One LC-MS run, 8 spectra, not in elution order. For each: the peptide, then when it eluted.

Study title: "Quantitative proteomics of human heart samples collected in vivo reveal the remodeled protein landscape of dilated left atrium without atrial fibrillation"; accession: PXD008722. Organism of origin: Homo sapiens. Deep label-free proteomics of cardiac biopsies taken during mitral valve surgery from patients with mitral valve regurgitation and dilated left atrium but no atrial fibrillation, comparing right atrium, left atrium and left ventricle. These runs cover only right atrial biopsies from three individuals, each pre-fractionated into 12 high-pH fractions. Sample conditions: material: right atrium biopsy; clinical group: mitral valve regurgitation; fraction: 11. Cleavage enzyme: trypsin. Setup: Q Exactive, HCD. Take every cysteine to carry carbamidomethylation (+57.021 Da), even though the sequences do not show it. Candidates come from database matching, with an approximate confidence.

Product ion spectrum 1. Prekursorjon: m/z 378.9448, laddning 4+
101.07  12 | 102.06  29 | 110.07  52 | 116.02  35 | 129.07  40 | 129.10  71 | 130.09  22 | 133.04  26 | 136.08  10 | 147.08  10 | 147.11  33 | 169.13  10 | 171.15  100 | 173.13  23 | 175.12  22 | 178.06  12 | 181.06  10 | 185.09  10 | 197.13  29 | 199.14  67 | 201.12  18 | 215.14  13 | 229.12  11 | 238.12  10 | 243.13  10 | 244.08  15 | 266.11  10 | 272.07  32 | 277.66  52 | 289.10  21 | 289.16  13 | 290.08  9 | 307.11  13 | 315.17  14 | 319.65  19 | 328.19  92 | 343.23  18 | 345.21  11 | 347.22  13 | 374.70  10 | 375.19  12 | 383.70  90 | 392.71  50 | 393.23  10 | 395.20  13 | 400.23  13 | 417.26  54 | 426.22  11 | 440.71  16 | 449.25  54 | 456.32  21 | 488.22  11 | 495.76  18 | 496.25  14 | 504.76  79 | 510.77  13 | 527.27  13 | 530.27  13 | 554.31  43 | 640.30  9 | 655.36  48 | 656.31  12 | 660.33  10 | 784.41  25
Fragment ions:
- 101.07: Q immonium
- 102.06: E immonium
- 110.07: H immonium
- 129.10: y1-H2O
- 130.09: y1-NH3
- 133.04: C(cam) immonium
- 147.11: y1
- 171.15: a2
- 199.14: b2
- 201.12: internal VE-CO
- 215.14: internal LE-CO
- 229.12: internal VE
- 243.13: internal LE
- 272.07: internal EC-H2O
- 277.66: y4++
- 289.10: internal CQ
- 290.08: internal EC
- 328.19: b3
- 383.70: y6-H2O++
- 392.71: y6++
- 400.23: y3-NH3
- 417.26: y3
- 449.25: y7++
- 488.22: b4
- 504.76: y8-NH3++
- 554.31: y4
- 655.36: y5
- 784.41: y6
Putative IDs: {"VVECQLETHNRK": 0.99}
Eluted at 10.2 min

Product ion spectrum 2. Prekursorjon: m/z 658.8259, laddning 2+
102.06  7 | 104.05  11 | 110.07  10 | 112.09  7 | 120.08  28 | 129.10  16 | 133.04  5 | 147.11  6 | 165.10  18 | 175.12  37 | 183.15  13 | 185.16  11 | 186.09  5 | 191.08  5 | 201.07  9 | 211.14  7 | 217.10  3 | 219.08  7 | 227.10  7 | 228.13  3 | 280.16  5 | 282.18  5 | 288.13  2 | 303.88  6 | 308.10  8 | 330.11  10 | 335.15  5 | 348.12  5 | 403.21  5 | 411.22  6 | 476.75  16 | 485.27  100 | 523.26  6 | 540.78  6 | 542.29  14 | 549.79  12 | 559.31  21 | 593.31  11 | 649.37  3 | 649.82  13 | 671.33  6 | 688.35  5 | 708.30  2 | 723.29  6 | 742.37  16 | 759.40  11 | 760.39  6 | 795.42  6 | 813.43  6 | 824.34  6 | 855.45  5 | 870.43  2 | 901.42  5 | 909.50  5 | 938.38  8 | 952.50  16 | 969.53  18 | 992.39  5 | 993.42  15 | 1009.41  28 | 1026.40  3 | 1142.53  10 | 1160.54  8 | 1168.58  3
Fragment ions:
- 102.06: E immonium
- 104.05: M immonium
- 112.09: R-NH3 immonium
- 175.12: y1
- 183.15: internal PI-CO
- 191.08: a2
- 201.07: b2-H2O
- 211.14: internal PI
- 219.08: b2
- 227.10: internal EP
- 282.18: internal PIA
- 330.11: b3-H2O
- 348.12: b3
- 411.22: internal EPIA
- 476.75: y8-NH3++
- 485.27: y8++
- 540.78: y9-H2O++
- 542.29: y4-NH3
- 549.79: y9++
- 559.31: y4
- 593.31: y10++
- 649.82: parent-H2O++
- 671.33: y5-NH3
- 688.35: y5
- 742.37: y6-NH3
- 855.45: y7-NH3
- 952.50: y8-NH3
- 969.53: y8
- 1142.53: b10
- 1168.58: y10-NH3
Putative IDs: {"MSEPIAEPMRR": 0.99}
Eluted at 23.2 min

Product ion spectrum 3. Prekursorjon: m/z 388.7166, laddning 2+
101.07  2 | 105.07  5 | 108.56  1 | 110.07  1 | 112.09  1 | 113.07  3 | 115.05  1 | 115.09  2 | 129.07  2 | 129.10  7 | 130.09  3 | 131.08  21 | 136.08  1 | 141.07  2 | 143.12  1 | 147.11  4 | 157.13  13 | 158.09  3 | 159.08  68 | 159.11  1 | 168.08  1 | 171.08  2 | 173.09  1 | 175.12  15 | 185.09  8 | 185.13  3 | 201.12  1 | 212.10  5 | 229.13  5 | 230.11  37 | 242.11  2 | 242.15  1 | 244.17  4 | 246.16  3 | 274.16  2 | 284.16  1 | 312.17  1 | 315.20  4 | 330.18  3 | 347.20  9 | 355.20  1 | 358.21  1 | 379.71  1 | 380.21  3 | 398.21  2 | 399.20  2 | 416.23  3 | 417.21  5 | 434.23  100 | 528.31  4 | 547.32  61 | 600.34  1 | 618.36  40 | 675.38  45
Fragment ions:
- 101.07: internal GA-CO
- 112.09: R-NH3 immonium
- 129.07: internal GA
- 131.08: a2
- 141.07: b2-H2O
- 157.13: internal AI-CO
- 158.09: y1-NH3
- 159.08: b2
- 173.09: internal TA
- 175.12: y1
- 185.13: internal AI
- 201.12: internal IS
- 212.10: b3-H2O
- 229.13: y2-NH3
- 230.11: b3
- 242.15: internal GAI
- 246.16: y2
- 274.16: y5++
- 330.18: y3-NH3
- 347.20: y3
- 379.71: parent-H2O++
- 416.23: y4-H2O
- 417.21: y4-NH3
- 434.23: y4
- 547.32: y5
- 600.34: y6-H2O
- 618.36: y6
- 675.38: y7
Putative IDs: {"TGAISTAR": 0.99}
Eluted at 8.9 min

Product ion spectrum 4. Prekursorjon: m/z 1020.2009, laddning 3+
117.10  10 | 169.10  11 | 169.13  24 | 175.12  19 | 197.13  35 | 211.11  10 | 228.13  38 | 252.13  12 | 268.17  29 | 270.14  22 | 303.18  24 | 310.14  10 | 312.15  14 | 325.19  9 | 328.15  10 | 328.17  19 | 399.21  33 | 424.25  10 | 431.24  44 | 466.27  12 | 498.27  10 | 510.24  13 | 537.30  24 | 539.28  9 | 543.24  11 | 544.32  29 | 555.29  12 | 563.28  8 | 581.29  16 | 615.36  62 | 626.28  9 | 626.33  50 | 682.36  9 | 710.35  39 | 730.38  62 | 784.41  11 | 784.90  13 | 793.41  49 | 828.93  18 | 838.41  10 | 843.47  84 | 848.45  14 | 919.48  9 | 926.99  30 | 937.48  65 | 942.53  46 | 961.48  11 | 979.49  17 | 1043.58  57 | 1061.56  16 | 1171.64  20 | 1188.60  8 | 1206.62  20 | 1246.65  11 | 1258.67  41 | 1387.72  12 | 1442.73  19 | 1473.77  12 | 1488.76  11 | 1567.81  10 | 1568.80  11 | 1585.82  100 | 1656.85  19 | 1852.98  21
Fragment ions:
- 169.10: internal AP
- 169.13: internal PV-CO
- 175.12: y1
- 197.13: internal PV
- 211.11: b2-NH3
- 228.13: b2
- 252.13: internal PAT-H2O
- 268.17: internal VPA
- 270.14: internal PAT
- 303.18: y2
- 310.14: internal PTE-H2O
- 312.15: internal PDV
- 325.19: b3
- 328.15: internal PTE
- 328.17: internal PVM
- 399.21: internal PVMA
- 424.25: b4
- 431.24: y3
- 466.27: internal PATPV
- 537.30: internal PATPVA
- 543.24: internal PTESQ
- 544.32: y4
- 555.29: b5
- 581.29: internal PDVPAT
- 615.36: y5
- 626.33: b6
- 730.38: y6
- 784.41: y14-H2O++
- 784.90: y14-NH3++
- 793.41: y14++
- 828.93: y15++
- 838.41: b8
- 843.47: y7
- 919.48: b9-H2O
- 926.99: y17++
- 937.48: b9
- 942.53: y8
- 1043.58: y9
- 1061.56: y20++
- 1171.64: y10
- 1188.60: b12-H2O
- 1206.62: b12
- 1258.67: y11
- 1387.72: y12
- 1473.77: b15
- 1488.76: y13
- 1567.81: y14-H2O
- 1568.80: y14-NH3
- 1585.82: y14
- 1656.85: y15
- 1852.98: y17
Putative IDs: {"VQPVMAPDVPATPVAPTESQTVLDALQQR": 0.99}
Eluted at 54.7 min

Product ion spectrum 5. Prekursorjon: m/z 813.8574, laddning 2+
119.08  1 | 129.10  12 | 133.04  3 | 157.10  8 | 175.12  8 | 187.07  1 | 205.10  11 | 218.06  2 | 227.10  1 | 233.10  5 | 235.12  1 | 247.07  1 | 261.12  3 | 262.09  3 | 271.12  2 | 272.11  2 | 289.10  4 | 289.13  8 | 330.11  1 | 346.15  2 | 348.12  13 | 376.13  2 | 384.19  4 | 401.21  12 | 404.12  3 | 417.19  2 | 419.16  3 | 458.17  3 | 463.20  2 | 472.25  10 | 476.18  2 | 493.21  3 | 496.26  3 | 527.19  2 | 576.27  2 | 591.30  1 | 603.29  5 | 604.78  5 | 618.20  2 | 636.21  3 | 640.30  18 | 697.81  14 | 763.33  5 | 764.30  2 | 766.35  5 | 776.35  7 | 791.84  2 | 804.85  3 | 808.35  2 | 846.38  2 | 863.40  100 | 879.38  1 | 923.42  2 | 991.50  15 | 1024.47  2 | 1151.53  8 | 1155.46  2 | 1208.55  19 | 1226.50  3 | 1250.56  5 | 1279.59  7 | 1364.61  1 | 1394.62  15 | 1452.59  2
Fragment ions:
- 133.04: C(cam) immonium
- 175.12: y1
- 187.07: internal DA
- 205.10: a2
- 218.06: internal GC
- 227.10: internal PE
- 233.10: b2
- 247.07: internal MD
- 289.10: internal AGC
- 289.13: internal CK
- 330.11: b3-H2O
- 346.15: internal GCK
- 348.12: b3
- 384.19: y3-NH3
- 401.21: y3
- 404.12: internal DAGC
- 417.19: internal AGCK
- 419.16: b4
- 458.17: b5-H2O
- 463.20: internal PYMA
- 472.25: y4
- 476.18: b5
- 496.26: y8++
- 576.27: y9++
- 603.29: y5
- 604.78: y10++
- 618.20: b6-H2O
- 636.21: b6
- 640.30: y11++
- 697.81: y12++
- 763.33: y13++
- 764.30: b7
- 766.35: y6
- 804.85: parent-H2O++
- 846.38: y7-NH3
- 863.40: y7
- 991.50: y8
- 1151.53: y9
- 1155.46: b10
- 1208.55: y10
- 1226.50: b11
- 1279.59: y11
- 1394.62: y12
- 1452.59: b13
Putative IDs: {"TMDAGCKPYMAPER": 0.99}
Eluted at 21.7 min

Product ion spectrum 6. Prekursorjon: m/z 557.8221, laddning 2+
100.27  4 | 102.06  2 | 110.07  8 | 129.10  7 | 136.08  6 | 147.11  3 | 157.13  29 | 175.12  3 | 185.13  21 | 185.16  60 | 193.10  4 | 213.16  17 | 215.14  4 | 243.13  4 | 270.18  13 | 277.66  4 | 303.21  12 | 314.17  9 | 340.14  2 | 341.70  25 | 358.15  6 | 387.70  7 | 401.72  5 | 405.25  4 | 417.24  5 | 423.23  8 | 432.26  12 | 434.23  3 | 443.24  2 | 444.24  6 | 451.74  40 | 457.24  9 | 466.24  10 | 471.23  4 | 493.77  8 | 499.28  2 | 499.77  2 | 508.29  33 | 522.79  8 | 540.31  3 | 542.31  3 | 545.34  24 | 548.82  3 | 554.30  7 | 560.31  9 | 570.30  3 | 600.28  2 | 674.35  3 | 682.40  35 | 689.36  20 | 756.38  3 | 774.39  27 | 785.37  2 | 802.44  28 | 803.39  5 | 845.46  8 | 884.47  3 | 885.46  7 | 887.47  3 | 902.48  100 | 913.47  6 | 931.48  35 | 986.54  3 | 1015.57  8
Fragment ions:
- 102.06: E immonium
- 110.07: H immonium
- 129.10: y1-H2O
- 136.08: Y immonium
- 147.11: y1
- 185.16: a2
- 213.16: b2
- 215.14: internal LE-CO
- 243.13: internal LE
- 270.18: b3
- 303.21: y2
- 341.70: y5++
- 358.15: internal GYH
- 423.23: y6++
- 432.26: y3
- 451.74: y7++
- 471.23: internal IGYH
- 499.28: y8-H2O++
- 499.77: y8-NH3++
- 508.29: y8++
- 542.31: a5
- 545.34: y4
- 548.82: parent-H2O++
- 570.30: b5
- 682.40: y5
- 845.46: y6
- 884.47: y7-H2O
- 885.46: y7-NH3
- 902.48: y7
- 1015.57: y8
Putative IDs: {"VIGYHLERK": 0.99}
Apparently also in the isolation window: ALELEQERK [z=2] - b2 185.13, b3 314.17, y4 560.31, y5 689.36, y6 802.44, y7 931.48
Eluted at 14.7 min

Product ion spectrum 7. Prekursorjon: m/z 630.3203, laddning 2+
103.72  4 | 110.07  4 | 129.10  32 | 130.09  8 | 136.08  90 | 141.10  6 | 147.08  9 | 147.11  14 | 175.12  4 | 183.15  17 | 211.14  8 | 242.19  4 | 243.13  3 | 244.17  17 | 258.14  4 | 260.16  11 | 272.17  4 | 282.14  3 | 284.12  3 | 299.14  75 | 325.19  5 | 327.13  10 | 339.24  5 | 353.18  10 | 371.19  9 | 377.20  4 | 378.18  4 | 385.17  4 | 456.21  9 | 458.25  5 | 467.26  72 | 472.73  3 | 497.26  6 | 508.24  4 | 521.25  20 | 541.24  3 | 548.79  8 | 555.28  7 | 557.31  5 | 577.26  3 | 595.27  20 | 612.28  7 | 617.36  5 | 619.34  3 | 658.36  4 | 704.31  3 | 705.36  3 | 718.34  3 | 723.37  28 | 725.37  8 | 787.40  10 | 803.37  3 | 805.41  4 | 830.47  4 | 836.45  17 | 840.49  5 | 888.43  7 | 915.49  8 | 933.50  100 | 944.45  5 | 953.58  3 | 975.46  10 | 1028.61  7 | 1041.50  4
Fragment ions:
- 129.10: y1-H2O
- 130.09: y1-NH3
- 136.08: Y immonium
- 147.11: y1
- 183.15: internal PL-CO
- 211.14: internal PL
- 242.19: internal LK
- 258.14: y2-H2O
- 299.14: a2
- 327.13: b2
- 339.24: internal PLK
- 353.18: y6-H2O++
- 377.20: y3
- 458.25: y8-H2O++
- 467.26: y8++
- 508.24: y4
- 548.79: y9++
- 557.31: internal PLKSM
- 577.26: y5-H2O
- 595.27: y5
- 658.36: internal PLKSMT
- 705.36: y6-H2O
- 723.37: y6
- 836.45: y7
- 915.49: y8-H2O
- 933.50: y8
Putative IDs: {"YYPLKSMTEK": 0.99}
Eluted at 24.6 min

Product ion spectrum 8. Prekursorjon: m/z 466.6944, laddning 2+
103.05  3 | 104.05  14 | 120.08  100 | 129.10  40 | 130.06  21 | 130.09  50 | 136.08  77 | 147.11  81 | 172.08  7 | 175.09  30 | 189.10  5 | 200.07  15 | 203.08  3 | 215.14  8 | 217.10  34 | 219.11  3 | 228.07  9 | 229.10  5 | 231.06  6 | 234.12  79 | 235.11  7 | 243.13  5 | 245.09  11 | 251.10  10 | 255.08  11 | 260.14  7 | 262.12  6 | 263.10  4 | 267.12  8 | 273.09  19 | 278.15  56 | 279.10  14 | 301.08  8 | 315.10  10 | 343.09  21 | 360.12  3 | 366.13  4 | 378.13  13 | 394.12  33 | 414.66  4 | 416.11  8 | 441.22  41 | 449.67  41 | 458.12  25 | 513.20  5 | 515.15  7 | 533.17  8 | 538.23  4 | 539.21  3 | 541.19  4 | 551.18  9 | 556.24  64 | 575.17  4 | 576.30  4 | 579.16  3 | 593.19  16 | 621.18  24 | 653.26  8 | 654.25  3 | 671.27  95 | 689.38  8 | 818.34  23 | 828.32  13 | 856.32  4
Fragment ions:
- 104.05: M immonium
- 120.08: F immonium
- 129.10: y1-H2O
- 130.09: y1-NH3
- 136.08: Y immonium
- 147.11: y1
- 231.06: internal DD
- 234.12: a2
- 235.11: internal FD-CO
- 245.09: b2-NH3
- 251.10: internal DY-CO
- 260.14: y2-H2O
- 262.12: b2
- 263.10: internal FD
- 278.15: y2
- 279.10: internal DY
- 360.12: b3-NH3
- 378.13: internal FDD
- 394.12: internal DDY
- 441.22: y3
- 538.23: y4-H2O
- 539.21: y4-NH3
- 541.19: internal FDDY
- 556.24: y4
- 653.26: y5-H2O
- 671.27: y5
- 818.34: y6
Putative IDs: {"NFDDYMK": 0.99}
Eluted at 28.8 min